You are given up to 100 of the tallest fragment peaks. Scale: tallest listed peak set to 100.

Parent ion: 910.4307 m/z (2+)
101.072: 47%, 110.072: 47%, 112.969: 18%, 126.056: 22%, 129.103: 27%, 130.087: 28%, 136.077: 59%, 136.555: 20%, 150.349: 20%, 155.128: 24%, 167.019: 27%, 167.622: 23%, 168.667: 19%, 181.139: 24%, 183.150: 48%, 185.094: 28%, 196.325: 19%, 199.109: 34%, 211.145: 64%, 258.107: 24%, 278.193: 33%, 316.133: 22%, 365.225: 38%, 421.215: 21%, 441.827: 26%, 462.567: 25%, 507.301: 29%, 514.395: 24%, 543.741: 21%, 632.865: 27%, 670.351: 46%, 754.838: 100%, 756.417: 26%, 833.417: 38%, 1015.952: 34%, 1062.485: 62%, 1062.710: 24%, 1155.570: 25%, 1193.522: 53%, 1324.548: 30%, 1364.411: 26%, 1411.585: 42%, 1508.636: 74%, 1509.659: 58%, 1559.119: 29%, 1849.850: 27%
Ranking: {"LPTPSMMNDYYAASPR(+6.02)": "very high, 99%"}
Precursor mass error: +5.1 ppm
Matched intensity: 49%
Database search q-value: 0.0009
Protein's organism: Homo sapiens
Observed mass: 1818.847 Da
Residues whose order the peaks leave open: L1-P2, S5-M6, N8-D9
Annotation: 136.077 -> immonium Y; 181.139 -> y(1); 183.150 -> a(2); 199.109 -> PT internal; 211.145 -> b(2); 278.193 -> y(2); 316.133 -> PSM internal; 365.225 -> y(3); 507.301 -> y(5); 670.351 -> y(6); 754.838 -> y(13)(2+); 833.417 -> y(7); 1062.485 -> y(9); 1193.522 -> y(10); 1411.585 -> y(12); 1508.636 -> y(13)

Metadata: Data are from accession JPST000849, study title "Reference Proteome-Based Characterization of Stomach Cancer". The sample comes from Homo sapiens. Sample details: strain: SNU-16; material: cells; health: stomach cancer; fraction: fraction 6. The digesting enzyme was trypsin. Spectra were acquired by HCD fragmentation; the instrument was Q Exactive.